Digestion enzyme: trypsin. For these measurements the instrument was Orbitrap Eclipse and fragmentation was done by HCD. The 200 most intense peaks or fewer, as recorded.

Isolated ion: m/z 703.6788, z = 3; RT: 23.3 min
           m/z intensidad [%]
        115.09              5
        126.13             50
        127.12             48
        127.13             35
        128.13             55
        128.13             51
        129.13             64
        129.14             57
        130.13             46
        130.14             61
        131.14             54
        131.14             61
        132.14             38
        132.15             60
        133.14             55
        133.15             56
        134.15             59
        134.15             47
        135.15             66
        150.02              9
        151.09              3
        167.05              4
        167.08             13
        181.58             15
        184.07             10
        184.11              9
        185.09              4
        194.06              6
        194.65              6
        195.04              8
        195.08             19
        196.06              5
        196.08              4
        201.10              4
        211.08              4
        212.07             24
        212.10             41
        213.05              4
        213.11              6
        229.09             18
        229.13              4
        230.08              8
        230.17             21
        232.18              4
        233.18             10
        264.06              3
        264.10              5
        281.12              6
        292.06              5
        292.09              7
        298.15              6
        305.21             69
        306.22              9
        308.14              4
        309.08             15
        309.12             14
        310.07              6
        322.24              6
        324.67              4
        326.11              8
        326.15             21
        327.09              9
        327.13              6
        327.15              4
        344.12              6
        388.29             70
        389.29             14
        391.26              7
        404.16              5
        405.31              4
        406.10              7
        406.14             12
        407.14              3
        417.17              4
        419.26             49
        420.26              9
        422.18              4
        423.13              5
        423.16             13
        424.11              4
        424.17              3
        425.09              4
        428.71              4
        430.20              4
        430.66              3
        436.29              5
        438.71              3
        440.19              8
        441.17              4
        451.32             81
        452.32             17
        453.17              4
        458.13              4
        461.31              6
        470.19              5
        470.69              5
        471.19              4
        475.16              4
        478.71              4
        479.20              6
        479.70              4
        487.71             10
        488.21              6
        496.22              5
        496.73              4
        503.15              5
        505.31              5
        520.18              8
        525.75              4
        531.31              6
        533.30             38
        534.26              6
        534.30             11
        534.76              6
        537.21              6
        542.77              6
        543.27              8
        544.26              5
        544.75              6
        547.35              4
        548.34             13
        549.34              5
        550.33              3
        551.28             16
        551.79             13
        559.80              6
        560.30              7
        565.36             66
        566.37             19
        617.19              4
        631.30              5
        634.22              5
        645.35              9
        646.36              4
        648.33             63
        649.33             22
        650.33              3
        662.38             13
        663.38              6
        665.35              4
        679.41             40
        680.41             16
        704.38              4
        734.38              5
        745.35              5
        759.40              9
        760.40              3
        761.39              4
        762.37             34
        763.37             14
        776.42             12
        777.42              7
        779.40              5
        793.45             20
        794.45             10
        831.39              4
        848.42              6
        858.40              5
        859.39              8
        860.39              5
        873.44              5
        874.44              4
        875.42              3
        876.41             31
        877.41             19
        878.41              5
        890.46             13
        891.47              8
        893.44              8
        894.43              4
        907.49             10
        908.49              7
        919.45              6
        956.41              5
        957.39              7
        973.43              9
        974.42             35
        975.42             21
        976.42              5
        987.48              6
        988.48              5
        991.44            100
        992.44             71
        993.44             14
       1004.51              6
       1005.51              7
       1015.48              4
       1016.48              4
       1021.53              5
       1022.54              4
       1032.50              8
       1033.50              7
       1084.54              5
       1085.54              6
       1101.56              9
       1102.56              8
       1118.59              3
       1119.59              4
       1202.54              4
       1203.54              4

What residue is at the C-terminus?
K, lysine.

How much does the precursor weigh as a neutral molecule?
It is 2108.015 Da, since (m/z − 1.00728) × 3 gives that value.

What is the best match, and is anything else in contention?
- (+304.21)-NNDNNDPNNNNNK(+304.21) (prob. 99%)

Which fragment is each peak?
y(1) at 451.32, y(2) at 565.36, y(3) at 679.41, y(4) at 793.45, y(5) at 907.49, y(6) at 1021.53, y(7) at 1118.59, y(7)++ at 559.80, b(1) at 419.26, b(2) at 533.30, b(3) at 648.33, b(4) at 762.37, b(5) at 876.41, b(6) at 991.44, b(8) at 1202.54, y(2)-H2O at 547.35, y(2)-NH3 at 548.34, y(3)-NH3 at 662.38, y(4)-NH3 at 776.42, y(5)-NH3 at 890.46, y(6)-NH3 at 1004.51, y(7)-NH3 at 1101.56, y(7)-NH3++ at 551.28, b(3)-NH3 at 631.30, b(4)-NH3 at 745.35, b(5)-H2O at 858.40, b(5)-NH3 at 859.39, b(6)-H2O at 973.43, b(6)-NH3 at 974.42, a(1) at 391.26, a(2) at 505.31, a(4) at 734.38, a(5) at 848.42, internal PN-CO at 184.11, internal NN-CO at 201.10, internal PN at 212.10, internal NN at 229.09, internal ND at 230.08, internal PNN at 326.15, internal NDP at 327.13, internal NDN at 344.12, internal PNNN at 440.19, internal NNDP at 441.17, intact tag at 305.21, reporter ion at 126.13, reporter ion at 127.12, reporter ion at 127.13, reporter ion at 128.13, reporter ion at 128.13, reporter ion at 129.13, reporter ion at 129.14, reporter ion at 130.13, reporter ion at 130.14, reporter ion at 131.14, reporter ion at 131.14, reporter ion at 132.14, reporter ion at 132.15, reporter ion at 133.14, reporter ion at 133.15, reporter ion at 134.15, reporter ion at 134.15, reporter ion at 135.15, internal PN iso1 at 213.11, intact tag iso1 at 306.22, internal PNN iso1 at 327.15, b(1) iso1 at 420.26, y(1) iso1 at 452.32, b(2) iso1 at 534.30, y(2)-NH3 iso1 at 549.34, y(7)-NH3++ iso1 at 551.79, y(7)++ iso1 at 560.30, y(2) iso1 at 566.37, b(3) iso1 at 649.33, b(3) iso2 at 650.33, y(3)-NH3 iso1 at 663.38, y(3) iso1 at 680.41, b(4) iso1 at 763.37, y(4)-NH3 iso1 at 777.42, y(4) iso1 at 794.45, b(5)-NH3 iso1 at 860.39, b(5) iso1 at 877.41, y(5)-NH3 iso1 at 891.47, y(5) iso1 at 908.49, b(6)-NH3 iso1 at 975.42, b(6)-NH3 iso2 at 976.42, b(6) iso1 at 992.44, b(6) iso2 at 993.44, y(6)-NH3 iso1 at 1005.51, y(6) iso1 at 1022.54, y(7)-NH3 iso1 at 1102.56, y(7) iso1 at 1119.59, b(8) iso1 at 1203.54

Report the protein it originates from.
Subtilisin-like protease 2 (SUB2, Q8IHZ5), residues 518 to 530.